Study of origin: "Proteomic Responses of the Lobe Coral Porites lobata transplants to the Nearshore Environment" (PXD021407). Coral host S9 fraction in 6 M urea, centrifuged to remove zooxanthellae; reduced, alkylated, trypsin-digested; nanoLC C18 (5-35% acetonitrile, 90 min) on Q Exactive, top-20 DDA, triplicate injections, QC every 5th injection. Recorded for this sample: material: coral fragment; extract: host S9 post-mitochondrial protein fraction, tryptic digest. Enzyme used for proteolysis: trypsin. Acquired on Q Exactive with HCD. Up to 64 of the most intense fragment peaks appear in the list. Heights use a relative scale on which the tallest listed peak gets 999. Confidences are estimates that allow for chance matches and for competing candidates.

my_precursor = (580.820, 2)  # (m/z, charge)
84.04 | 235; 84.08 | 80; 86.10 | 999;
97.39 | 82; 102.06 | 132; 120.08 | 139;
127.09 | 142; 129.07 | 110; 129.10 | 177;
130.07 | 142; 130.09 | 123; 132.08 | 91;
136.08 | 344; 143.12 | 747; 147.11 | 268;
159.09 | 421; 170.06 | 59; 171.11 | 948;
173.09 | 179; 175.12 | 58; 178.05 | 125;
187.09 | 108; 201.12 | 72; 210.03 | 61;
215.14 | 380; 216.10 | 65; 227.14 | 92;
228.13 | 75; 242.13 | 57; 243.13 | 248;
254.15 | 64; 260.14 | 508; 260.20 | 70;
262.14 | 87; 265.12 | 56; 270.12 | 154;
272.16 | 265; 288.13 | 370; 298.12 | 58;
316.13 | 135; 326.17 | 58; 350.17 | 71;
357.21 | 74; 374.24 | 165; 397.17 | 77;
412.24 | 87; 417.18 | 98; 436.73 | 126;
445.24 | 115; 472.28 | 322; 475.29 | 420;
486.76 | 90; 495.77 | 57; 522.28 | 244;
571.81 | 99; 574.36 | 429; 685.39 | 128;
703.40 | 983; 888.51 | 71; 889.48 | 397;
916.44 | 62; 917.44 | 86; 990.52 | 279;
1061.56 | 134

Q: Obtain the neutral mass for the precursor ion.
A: From (m/z − 1.00728) × 2 we get 1159.625 Da.

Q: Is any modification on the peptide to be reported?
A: No, none.

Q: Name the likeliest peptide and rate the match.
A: VATWEVTNLK (99%)

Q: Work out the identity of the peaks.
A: imm. E-H2O 84.04, imm. K-NH3 84.08, imm. L/I 86.10, imm. E 102.06, y1-H2O+ 129.10, y1-NH3+ 130.09, a2+ 143.12, y1+ 147.11, imm. W 159.09, b2+ 171.11, int AT 173.09, int VT 201.12, int TN 216.10, int NL 228.13, b3-H2O+ 254.15, int TW-CO 260.14, y2+ 260.20, int TW-H2O 270.12, b3+ 272.16, int TW 288.13, int WE-H2O 298.12, int WE 316.13, y3-NH3+ 357.21, y3+ 374.24, int TWE 417.18, y7-NH3++ 436.73, y7++ 445.24, y4+ 475.29, y8-H2O++ 486.76, y8++ 495.77, y9-H2O++ 522.28, parent-H2O++ 571.81, y5+ 574.36, y6-H2O+ 685.39, y6+ 703.40, y7+ 889.48, y8+ 990.52, y9+ 1061.56